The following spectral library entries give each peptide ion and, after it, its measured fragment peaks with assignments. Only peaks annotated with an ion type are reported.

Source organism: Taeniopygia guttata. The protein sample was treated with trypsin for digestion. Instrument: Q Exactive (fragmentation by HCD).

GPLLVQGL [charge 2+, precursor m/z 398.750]
> mz: 86.10, intensity: 100, assignment: Imm-L/I
> mz: 72.08, intensity: 49, assignment: Imm-V
> mz: 132.10, intensity: 43, assignment: y_1
> mz: 155.08, intensity: 30, assignment: b_2
> mz: 268.17, intensity: 29, assignment: b_3
> mz: 189.12, intensity: 25, assignment: y_2
> mz: 70.07, intensity: 24, assignment: Imm-P
> mz: 228.13, intensity: 19, assignment: internal VQ
> mz: 84.05, intensity: 18, assignment: Imm-Q-NH3
> mz: 101.07, intensity: 14, assignment: Imm-Q
> mz: 127.09, intensity: 13, assignment: a_2
> mz: 299.17, intensity: 11, assignment: y_3-H2O
> mz: 353.25, intensity: 10, assignment: a_4
> mz: 381.25, intensity: 7, assignment: b_4
> mz: 240.17, intensity: 7, assignment: a_3
> mz: 183.15, intensity: 4, assignment: internal PL-CO
> mz: 211.14, intensity: 4, assignment: internal PL
> mz: 171.11, intensity: 3, assignment: y_2-H2O
> mz: 186.09, intensity: 3, assignment: internal QG
> mz: 480.32, intensity: 3, assignment: b_5
> mz: 452.33, intensity: 3, assignment: a_5
> mz: 317.18, intensity: 3, assignment: y_3
> mz: 300.16, intensity: 3, assignment: y_3-NH3
Assignment confidence: very high

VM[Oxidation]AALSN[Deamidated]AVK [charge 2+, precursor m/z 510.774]
> mz: 72.08, intensity: 100, assignment: Imm-V
> mz: 774.44, intensity: 49, assignment: y_8
> mz: 247.11, intensity: 37, assignment: b_2
> mz: 147.11, intensity: 26, assignment: y_1
> mz: 86.10, intensity: 20, assignment: Imm-L/I
> mz: 183.11, intensity: 18, assignment: b_2-CH4SO
> mz: 703.40, intensity: 16, assignment: y_7
> mz: 129.10, intensity: 13, assignment: y_1-H2O
> mz: 632.36, intensity: 13, assignment: y_6
> mz: 318.15, intensity: 13, assignment: b_3
> mz: 130.09, intensity: 13, assignment: y_1-NH3
> mz: 84.08, intensity: 11, assignment: Imm-K-NH3
> mz: 519.28, intensity: 11, assignment: y_5
> mz: 317.22, intensity: 10, assignment: y_3
> mz: 191.08, intensity: 10, assignment: internal M[Oxidation]A-CO
> mz: 219.08, intensity: 9, assignment: internal M[Oxidation]A
> mz: 246.18, intensity: 8, assignment: y_2
> mz: 432.25, intensity: 5, assignment: y_4
> mz: 921.47, intensity: 5, assignment: y_9
> mz: 857.47, intensity: 5, assignment: y_9-CH4SO
> mz: 290.12, intensity: 4, assignment: internal M[Oxidation]AA
> mz: 711.37, intensity: 4, assignment: b_8-CH4SO
> mz: 389.18, intensity: 4, assignment: b_4
> mz: 478.77, intensity: 3, assignment: prec-CH4SO^2+
> mz: 387.19, intensity: 3, assignment: internal ALSN[Deamidated]
> mz: 274.10, intensity: 3, assignment: internal SN[Deamidated]A
> mz: 254.15, intensity: 2, assignment: b_3-CH4SO
Assignment confidence: very high

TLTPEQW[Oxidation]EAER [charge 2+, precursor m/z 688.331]
> mz: 187.14, intensity: 100, assignment: a_2
> mz: 215.14, intensity: 65, assignment: b_2
> mz: 1060.47, intensity: 56, assignment: y_8
> mz: 175.12, intensity: 37, assignment: y_1
> mz: 834.37, intensity: 24, assignment: y_6
> mz: 101.07, intensity: 23, assignment: Imm-Q
> mz: 963.41, intensity: 21, assignment: y_7
> mz: 1161.50, intensity: 12, assignment: y_9
> mz: 102.06, intensity: 9, assignment: Imm-E
> mz: 316.19, intensity: 9, assignment: b_3
> mz: 504.24, intensity: 8, assignment: y_4
> mz: 375.20, intensity: 7, assignment: y_3
> mz: 706.32, intensity: 7, assignment: y_5
Assignment confidence: high

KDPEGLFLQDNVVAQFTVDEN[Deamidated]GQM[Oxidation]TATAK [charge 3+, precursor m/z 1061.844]
> mz: 1182.49, intensity: 100, assignment: y_11
> mz: 1455.75, intensity: 81, assignment: b_13
> mz: 823.40, intensity: 68, assignment: y_8
> mz: 1382.59, intensity: 63, assignment: y_13
> mz: 787.40, intensity: 57, assignment: b_7
> mz: 938.43, intensity: 57, assignment: y_9
> mz: 1356.69, intensity: 56, assignment: b_12
> mz: 1281.56, intensity: 53, assignment: y_12
> mz: 900.47, intensity: 50, assignment: b_8
> mz: 319.20, intensity: 49, assignment: y_3
> mz: 640.34, intensity: 47, assignment: b_6
> mz: 1526.78, intensity: 45, assignment: b_14
> mz: 1529.68, intensity: 42, assignment: y_14
> mz: 491.28, intensity: 39, assignment: y_5
> mz: 1067.47, intensity: 37, assignment: y_10
> mz: 1357.68, intensity: 37, assignment: y_25^2+
> mz: 1164.47, intensity: 34, assignment: y_11-H2O
> mz: 1118.49, intensity: 33, assignment: y_11-CH4SO
> mz: 901.47, intensity: 32, assignment: b_16^2+
> mz: 244.13, intensity: 30, assignment: b_2
> mz: 1028.53, intensity: 29, assignment: b_9
> mz: 1257.60, intensity: 28, assignment: b_11
Assignment confidence: very high